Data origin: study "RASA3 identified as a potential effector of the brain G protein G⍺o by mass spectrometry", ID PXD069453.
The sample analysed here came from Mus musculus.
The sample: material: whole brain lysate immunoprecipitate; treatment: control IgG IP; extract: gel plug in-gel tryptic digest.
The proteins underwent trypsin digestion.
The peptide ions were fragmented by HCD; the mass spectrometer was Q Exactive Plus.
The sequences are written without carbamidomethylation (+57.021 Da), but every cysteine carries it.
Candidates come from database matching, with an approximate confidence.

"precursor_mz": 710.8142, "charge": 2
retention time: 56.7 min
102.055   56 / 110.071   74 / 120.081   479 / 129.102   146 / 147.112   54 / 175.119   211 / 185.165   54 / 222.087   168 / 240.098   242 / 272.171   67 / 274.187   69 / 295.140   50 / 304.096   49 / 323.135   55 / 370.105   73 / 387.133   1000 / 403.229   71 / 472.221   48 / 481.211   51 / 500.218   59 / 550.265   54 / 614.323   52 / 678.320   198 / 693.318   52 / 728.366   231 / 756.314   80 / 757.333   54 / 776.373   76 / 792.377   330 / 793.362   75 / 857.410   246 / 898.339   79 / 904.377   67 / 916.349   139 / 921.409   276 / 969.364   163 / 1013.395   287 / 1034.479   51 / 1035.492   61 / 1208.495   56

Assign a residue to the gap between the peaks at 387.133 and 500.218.
The gap equals 113.085 and corresponds to leucine or isoleucine (L/I), which has a residue mass of 113.084.

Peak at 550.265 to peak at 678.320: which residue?
Gap of 128.055 observed, consistent with residue mass 128.059 for glutamine (Q).

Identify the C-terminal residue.
Arginine (R).

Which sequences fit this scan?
{"[Gln->pyro-Glu]-QQM[Oxidation]LENQM[Oxidation]EVR": "very strong, 99%"}

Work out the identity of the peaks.
102.055 [imm. E]; 175.119 [y1+]; 222.087 [b2-H2O+]; 240.098 [b2+]; 274.187 [y2+]; 323.135 [b3-CH4SO+]; 370.105 [b3-NH3+]; 387.133 [b3+]; 403.229 [y3+]; 472.221 [a4+]; 500.218 [b4+]; 550.265 [y4+]; 614.323 [y5-CH4SO+]; 678.320 [y5+]; 728.366 [y6-CH4SO+]; 857.410 [y7-CH4SO+]; 904.377 [y7-NH3+]; 921.409 [y7+]
Probably co-isolated: LHGEGCEDAFPCSSTCSSK/3 at m/z 710.28, with 147.112 [y1+]; 481.211 [y4+]; 756.314 [y7+]; 898.339 [b8+]; 916.349 [y8+]; 1013.395 [y9+]